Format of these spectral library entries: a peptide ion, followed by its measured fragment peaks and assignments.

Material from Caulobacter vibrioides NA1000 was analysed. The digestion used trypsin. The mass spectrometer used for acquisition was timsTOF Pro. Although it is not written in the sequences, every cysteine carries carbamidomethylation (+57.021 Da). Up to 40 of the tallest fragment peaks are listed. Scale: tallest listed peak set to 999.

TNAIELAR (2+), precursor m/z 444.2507
[
195.112=21
215.135=18
216.098=85 [b2]
229.133=39 [y2-NH3]
242.111=29
243.133=33 [int IE]
246.157=24 [y2]
252.093=29
254.147=18
287.135=191 [b3]
297.082=20
299.166=17
300.177=17
311.170=20
314.173=38 [int AIE]
337.186=99
342.195=41
342.204=86
342.213=91 [y3-NH3]
355.196=153
356.220=25 [int IEL]
359.241=231 [y3]
360.238=21
376.703=19
470.272=154 [y4-H2O]
471.255=58 [y4-NH3]
474.265=22
488.283=999 [y4]
489.269=22
512.255=18
584.356=19
601.366=627 [y5]
630.387=18
652.344=22
660.361=29
672.405=873 [y6]
682.387=34
751.407=37
769.420=57 [y7-NH3]
786.454=162 [y7]
]
ID confidence: firm

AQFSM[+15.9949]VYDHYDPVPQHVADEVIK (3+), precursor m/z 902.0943
[
226.121=16
359.261=13 [y3]
417.169=12 [b4-NH3]
462.249=13 [int VPQH]
589.225=13
603.331=14 [y5]
631.280=19
662.794=15
666.367=97 [y12²⁺]
674.381=19 [y6]
703.808=15
716.290=14
723.888=13 [y13²⁺]
735.141=16
736.800=13
739.850=19
773.435=17 [y7]
774.463=13
834.356=13
836.392=21
873.409=12
880.763=41 [precursor-CH4SO³⁺]
885.407=12
891.085=21
896.423=20 [precursor-NH3³⁺]
897.241=14
898.759=17
910.498=23 [y8]
974.470=15
1012.998=14 [y17²⁺]
1016.467=18
1135.613=205 [y10]
1174.497=14
1179.568=20 [y20²⁺]
1332.733=119
1374.568=13
1569.667=14 [b13]
2505.215=51 [y21]
2704.278=999 [precursor]
2710.278=52
]
ID confidence: firm

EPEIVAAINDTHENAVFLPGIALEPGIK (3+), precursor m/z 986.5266
[
268.165=142 [int LPG]
338.137=179 [b3-H2O]
339.199=73
414.272=208 [y4]
423.222=370
441.237=137 [a4]
451.218=428 [b4-H2O]
469.230=180 [b4]
522.291=146
543.312=85 [y5]
550.291=378 [b5-H2O]
554.848=58
568.298=239 [b5]
581.325=63 [int PEIVAA]
581.338=76
621.328=293 [b6-H2O]
639.346=64
656.393=81 [y6]
692.351=84 [b7-H2O]
710.372=118 [b7]
727.440=75 [y7]
794.881=78
802.883=189 [b15²⁺]
897.534=59 [y9]
982.497=67 [b18²⁺]
994.593=999 [y10]
1107.667=80 [y11]
1254.747=131 [y12]
1703.828=150 [b16]
1972.041=322
2135.128=128 [y20]
2248.187=154
2248.195=149 [y21]
2306.211=81
2320.211=214
2373.284=62
2390.273=379 [y23]
2489.333=234 [y24]
2489.372=158
2958.567=158
]
ID confidence: firm

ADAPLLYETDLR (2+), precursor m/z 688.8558
[
211.143=33 [int PL]
288.201=181 [y2]
289.197=30
309.153=32
312.120=51
324.230=102 [int PLL]
326.162=25
355.161=87 [b4]
395.264=52 [int APLL]
403.230=29 [y3]
422.243=25
440.253=83 [a5]
450.236=44 [b5-H2O]
459.295=44
464.284=56
468.245=115 [b5]
487.279=24
487.296=29
504.278=122 [y4]
510.293=59
536.304=31
544.344=67
553.336=32 [a6]
581.331=124 [b6]
601.283=24
615.325=75
633.322=324 [y5]
657.428=26
728.468=62
796.383=999 [y6]
832.410=60
857.511=29
909.468=537 [y7]
972.536=99
1022.549=290 [y8]
1022.572=51
1073.575=28
1119.605=920 [y9]
1190.635=139 [y10]
1344.699=33
]
ID confidence: firm

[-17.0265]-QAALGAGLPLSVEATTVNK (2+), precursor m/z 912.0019
[
271.176=33
280.165=32
298.170=97
339.203=134 [a4]
367.198=158 [b4]
396.222=48 [a5]
407.266=24
408.262=22
424.220=454 [b5]
455.293=22
456.259=26
461.271=75 [y4]
495.255=398 [b6]
524.284=36 [a7]
526.291=34 [int PLSVE]
534.271=39 [b7-H2O]
552.277=868 [b7]
562.320=62 [y5]
599.282=73
633.360=62 [y6]
636.367=67 [y12²⁺]
665.362=171 [b8]
698.369=45
710.323=28
762.398=122 [y7]
764.865=53
799.411=24
812.462=28 [y17-NH3²⁺]
861.470=53 [y8]
948.499=93 [y9]
949.475=26
1127.530=40
1158.639=701 [y11]
1328.753=34 [y13]
1456.800=42 [y15]
1566.703=37
1724.829=65
1805.987=76
1807.864=45
1825.881=999
]
ID confidence: firm